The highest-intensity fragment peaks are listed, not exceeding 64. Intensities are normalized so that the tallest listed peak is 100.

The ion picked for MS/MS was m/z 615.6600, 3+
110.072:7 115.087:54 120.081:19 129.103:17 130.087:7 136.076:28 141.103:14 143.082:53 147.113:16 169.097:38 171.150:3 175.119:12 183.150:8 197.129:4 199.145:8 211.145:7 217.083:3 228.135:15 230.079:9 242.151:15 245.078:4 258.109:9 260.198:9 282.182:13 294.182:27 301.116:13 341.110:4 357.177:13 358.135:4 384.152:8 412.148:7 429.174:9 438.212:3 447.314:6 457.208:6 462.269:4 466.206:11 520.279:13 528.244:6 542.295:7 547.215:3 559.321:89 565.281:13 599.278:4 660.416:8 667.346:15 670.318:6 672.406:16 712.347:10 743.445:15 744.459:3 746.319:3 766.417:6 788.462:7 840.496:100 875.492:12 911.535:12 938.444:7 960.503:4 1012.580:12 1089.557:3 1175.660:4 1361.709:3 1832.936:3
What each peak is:
115.087: a1
136.076: Y immonium
141.103: int AP-CO
143.082: b1
169.097: int AP
175.119: y1
183.150: int LP-CO
211.145: int LP
228.135: int VQ
230.079: int ND
242.151: b2
282.182: int PAL
301.116: int NDA
358.135: int QND
429.174: int QNDA
457.208: int VQND
462.269: y4
542.295: y5-NH3
559.321: y5
599.278: b5
670.318: b6
672.406: y6
743.445: y7
840.496: y8
911.535: y9
1012.580: y10
1361.709: y13
Matches:
- (+43.01)-VVQNDAYTAPALPSSIR - probable
Chemical formula: C80H129N23O27; Intensity explained: 65%; Backbone bonds with an ion: 13 of 16; Source protein: Polymerase delta-interacting protein 3 (POLDIP3, Q9BY77); Position in protein: 230-246; Precursor neutral mass: 1843.958 Da

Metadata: The sample originates from Homo sapiens. Conditions of this sample: strain: HEK293T; material: cells; method: Q Exactive, data-dependent MS/MS. Proteins were subjected to digestion with trypsin. Fragmentation used: HCD.